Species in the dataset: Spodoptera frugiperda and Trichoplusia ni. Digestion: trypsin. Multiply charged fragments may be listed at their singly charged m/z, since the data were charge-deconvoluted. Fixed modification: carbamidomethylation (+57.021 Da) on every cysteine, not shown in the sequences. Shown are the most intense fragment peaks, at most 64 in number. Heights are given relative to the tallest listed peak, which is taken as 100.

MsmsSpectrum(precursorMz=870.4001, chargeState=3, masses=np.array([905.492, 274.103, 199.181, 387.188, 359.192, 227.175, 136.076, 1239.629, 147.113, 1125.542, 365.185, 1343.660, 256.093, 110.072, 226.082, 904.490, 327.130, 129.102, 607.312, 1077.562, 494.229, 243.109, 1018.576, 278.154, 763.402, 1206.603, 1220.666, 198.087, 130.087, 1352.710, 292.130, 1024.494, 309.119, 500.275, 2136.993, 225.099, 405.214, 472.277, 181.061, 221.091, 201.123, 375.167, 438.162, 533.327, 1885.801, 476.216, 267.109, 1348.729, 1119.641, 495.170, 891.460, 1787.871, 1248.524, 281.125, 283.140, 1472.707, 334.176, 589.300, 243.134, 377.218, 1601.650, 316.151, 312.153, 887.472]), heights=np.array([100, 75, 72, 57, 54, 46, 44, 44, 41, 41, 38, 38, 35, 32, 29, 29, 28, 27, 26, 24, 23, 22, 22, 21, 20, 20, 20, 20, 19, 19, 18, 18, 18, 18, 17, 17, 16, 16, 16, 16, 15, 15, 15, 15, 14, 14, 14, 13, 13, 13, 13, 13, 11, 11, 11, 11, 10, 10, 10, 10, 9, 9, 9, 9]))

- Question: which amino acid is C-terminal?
  K, that is, lysine.

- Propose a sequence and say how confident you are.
  QNTEGEYAMLEHESVQGVIESMK
Match probability: 99%
Not ruled out: none close

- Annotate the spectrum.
  110.072,Imm-H
129.102,y1-18
130.087,y1-17
136.076,Imm-Y
147.113,y1
225.099,b2-18
226.082,b2-17
243.109,b2
278.154,y2
316.151,internal ESV
327.130,b3-17
365.185,y3
476.216,y4-18
494.229,y4
589.300,y5-18
607.312,y5
763.402,y7
891.460,y8
1077.562,y10
1206.603,y11
1248.524,b11-18
1343.660,y12
1472.707,y13
1601.650,b14-18
1787.871,y16
1885.801,b17-18
2136.993,y19

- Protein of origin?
  Isocitrate dehydrogenase [NAD] subunit gamma, mitochondrial (LOC118280357, A0A9R0DJ47, Spodoptera frugiperda), residues 170 to 192 (not unique: other genes encoding it, 1).

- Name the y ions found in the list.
  y1, y2, y3, y4, y5, y7, y8, y10, y11, y12, y13, y16 and y19.